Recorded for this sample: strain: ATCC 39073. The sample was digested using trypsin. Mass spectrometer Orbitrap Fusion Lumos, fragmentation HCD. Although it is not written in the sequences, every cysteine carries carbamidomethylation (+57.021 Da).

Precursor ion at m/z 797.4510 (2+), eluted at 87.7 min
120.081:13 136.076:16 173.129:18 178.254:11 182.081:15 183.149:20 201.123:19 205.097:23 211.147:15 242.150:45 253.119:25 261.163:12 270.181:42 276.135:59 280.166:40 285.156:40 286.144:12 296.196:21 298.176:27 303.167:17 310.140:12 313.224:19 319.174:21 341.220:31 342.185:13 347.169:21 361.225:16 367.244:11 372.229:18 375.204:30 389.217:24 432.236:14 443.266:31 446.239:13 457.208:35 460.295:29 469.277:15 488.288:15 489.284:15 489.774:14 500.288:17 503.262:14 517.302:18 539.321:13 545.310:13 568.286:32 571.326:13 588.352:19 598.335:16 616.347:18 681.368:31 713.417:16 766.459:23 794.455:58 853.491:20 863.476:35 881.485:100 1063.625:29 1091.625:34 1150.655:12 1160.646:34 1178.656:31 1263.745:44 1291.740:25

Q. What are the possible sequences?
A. ARNPEILSPLSLQGV
Estimated confidence: very high
Also possible: n/a

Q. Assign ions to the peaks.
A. 303.167 [y3] | 713.417 [y7] | 342.185 [b3] | 568.286 [b5] | 681.368 [b6] | 794.455 [b7] | 881.485 [b8] | 489.774 [b9^2+] | 1091.625 [b10] | 1178.656 [b11] | 1291.740 [b12] | 285.156 [y3-18] | 389.217 [b7-17^2+] | 863.476 [b8-18] | 1160.646 [b11-18] | 766.459 [a7] | 853.491 [a8] | 1063.625 [a10] | 1150.655 [a11] | 1263.745 [a12] | 280.166 [int LSP-18] | 298.176 [int LSP] | 539.321 [int PLSLQ]

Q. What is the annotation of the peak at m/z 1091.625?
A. m/z 1091.625 = b10; the first 10 residues (ARNPEILSPL), charge 1+.

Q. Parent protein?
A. Xylose isomerase (Moth_2026, Q2RGW7), residues 366 to 380.

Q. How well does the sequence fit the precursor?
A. -0.7 ppm, based on a calculated m/z of 797.4516.

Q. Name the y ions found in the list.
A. y3 and y7.